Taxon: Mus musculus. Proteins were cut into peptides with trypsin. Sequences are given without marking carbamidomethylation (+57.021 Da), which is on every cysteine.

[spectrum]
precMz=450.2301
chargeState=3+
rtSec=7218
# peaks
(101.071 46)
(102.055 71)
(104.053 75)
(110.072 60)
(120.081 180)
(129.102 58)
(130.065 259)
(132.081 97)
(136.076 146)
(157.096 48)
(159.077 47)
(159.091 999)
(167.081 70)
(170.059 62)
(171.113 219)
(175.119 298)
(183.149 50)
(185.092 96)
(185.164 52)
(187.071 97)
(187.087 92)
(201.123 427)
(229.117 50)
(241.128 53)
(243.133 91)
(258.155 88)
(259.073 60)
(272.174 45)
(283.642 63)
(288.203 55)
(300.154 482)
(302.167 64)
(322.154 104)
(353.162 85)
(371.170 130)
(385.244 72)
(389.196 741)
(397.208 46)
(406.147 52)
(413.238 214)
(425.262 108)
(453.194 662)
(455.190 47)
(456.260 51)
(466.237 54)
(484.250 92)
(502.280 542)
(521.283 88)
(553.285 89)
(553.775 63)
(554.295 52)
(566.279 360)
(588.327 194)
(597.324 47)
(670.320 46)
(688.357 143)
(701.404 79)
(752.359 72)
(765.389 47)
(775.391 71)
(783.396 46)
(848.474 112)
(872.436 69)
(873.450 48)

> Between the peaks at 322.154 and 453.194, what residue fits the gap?
The step is 131.040; methionine (M) has residue mass 131.040 and matches it.

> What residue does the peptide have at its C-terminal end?
Arginine, written R.

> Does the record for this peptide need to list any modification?
Yes. Modification list: oxidation on M10.

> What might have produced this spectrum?
#1 LGELPSWIMM[Oxidation]R: 0.85
#2 LGELPSWIM[Oxidation]MR: 0.15

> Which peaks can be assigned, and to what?
159.091,imm W
389.196,y3-CH4SO+
453.194,y3+
502.280,y4-CH4SO+
300.154,b3+
566.279,y4+
175.119,y1+
171.113,b2+
413.238,b4+
688.357,y5-CH4SO+
371.170,int(PSW)
322.154,y2+
258.155,y2-CH4SO+
353.162,int(PSW-H2O)
104.053,imm M
752.359,y5+
385.244,a4+
775.391,y6-CH4SO+
102.055,imm E
283.642,y4++
765.389,b7-H2O+
597.324,b6+
397.208,int(GELP)
783.396,b7+

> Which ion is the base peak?
m/z 159.091 is assigned as imm W, that is, the immonium ion of tryptophan.

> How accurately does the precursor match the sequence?
With a calculated m/z of 450.2299, the error comes to +0.4 ppm.